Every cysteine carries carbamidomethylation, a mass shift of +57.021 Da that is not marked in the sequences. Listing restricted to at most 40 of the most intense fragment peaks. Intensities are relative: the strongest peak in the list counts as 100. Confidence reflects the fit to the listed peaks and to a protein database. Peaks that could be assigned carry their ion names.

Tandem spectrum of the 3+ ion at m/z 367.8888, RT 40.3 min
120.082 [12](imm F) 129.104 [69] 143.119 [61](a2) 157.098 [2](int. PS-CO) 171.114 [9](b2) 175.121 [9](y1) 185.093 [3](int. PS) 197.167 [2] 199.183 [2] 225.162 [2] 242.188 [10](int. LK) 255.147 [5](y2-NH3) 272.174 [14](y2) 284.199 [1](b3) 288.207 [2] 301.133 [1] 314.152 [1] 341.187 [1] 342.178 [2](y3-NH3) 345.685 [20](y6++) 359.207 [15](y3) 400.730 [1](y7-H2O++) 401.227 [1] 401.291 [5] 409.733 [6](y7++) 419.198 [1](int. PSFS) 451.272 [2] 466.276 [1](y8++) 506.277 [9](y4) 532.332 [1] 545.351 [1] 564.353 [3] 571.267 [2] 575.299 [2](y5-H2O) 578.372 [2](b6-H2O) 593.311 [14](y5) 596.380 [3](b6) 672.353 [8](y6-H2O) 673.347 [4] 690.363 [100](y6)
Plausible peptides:
* GLLKPSFSPR	high, 99%
Elemental formula: C51H84N14O13
Monoisotopic mass: 1100.6342 Da
Mass error: +9.4 ppm
Intensity explained: 76%
Source protein: Serpin A12 (SERPINA12, Q8IW75)
Residues: 19-28
Organism: Homo sapiens
Neutral mass: 1100.645 Da
Residues whose order the peaks leave open: G1-L2

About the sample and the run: The biological source of the sample is Homo sapiens. Digest: trypsin. Method used for fragmentation: HCD.